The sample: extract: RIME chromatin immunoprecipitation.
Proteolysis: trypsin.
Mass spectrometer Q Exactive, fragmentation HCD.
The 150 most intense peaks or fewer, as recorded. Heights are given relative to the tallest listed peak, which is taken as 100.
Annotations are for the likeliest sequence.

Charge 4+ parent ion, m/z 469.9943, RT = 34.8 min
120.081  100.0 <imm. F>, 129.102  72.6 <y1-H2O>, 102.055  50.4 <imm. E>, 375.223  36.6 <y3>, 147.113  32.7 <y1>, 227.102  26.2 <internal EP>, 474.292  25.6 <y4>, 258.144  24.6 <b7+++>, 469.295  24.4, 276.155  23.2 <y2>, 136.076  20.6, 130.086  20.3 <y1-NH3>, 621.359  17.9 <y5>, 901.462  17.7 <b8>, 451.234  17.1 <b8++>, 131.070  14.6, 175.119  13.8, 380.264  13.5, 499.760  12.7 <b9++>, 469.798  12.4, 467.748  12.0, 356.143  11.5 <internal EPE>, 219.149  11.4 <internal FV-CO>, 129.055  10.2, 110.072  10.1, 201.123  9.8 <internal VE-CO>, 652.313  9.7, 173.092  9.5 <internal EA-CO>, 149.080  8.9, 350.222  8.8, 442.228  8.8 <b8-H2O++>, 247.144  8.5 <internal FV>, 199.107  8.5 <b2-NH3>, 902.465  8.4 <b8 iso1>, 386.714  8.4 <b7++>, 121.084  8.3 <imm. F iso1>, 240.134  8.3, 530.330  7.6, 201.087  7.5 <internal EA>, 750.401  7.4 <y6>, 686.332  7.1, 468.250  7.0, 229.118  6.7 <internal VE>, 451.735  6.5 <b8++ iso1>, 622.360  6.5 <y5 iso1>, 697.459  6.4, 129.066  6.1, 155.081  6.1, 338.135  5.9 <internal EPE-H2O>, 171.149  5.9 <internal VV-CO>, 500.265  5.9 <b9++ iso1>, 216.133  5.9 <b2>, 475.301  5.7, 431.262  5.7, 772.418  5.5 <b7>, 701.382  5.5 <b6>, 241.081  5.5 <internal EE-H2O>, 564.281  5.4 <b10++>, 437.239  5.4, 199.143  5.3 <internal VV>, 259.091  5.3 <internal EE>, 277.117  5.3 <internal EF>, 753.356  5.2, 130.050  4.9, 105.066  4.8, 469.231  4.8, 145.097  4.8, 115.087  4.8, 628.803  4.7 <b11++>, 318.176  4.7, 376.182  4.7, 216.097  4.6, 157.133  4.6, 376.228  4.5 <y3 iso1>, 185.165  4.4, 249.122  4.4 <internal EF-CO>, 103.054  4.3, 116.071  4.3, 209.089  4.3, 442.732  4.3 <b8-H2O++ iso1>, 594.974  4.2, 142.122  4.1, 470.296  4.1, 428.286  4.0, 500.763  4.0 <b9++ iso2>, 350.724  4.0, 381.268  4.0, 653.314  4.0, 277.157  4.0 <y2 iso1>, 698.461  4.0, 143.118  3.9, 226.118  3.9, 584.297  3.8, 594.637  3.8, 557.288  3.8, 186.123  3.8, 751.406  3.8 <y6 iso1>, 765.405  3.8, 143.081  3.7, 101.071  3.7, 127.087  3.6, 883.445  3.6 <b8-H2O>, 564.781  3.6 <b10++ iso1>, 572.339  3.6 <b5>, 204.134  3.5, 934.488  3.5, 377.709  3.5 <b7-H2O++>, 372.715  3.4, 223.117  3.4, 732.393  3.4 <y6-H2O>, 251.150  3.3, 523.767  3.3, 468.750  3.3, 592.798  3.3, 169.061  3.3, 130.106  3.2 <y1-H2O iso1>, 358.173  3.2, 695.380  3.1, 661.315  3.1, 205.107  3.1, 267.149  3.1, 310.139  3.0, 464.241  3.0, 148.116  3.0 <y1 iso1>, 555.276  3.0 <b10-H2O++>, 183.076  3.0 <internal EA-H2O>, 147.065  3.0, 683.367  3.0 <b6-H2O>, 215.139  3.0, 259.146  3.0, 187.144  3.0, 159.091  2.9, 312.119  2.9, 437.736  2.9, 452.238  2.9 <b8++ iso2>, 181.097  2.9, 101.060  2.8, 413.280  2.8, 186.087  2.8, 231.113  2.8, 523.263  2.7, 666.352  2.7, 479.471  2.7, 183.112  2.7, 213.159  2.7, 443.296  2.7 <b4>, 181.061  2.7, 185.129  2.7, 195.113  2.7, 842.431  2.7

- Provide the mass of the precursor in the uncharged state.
  M = (m/z − 1.00728) × 4 = 1875.948 Da.

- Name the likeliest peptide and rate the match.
  SKKVEEAEPEEFVVEK
ID confidence: 0.99
Other possibilities: none close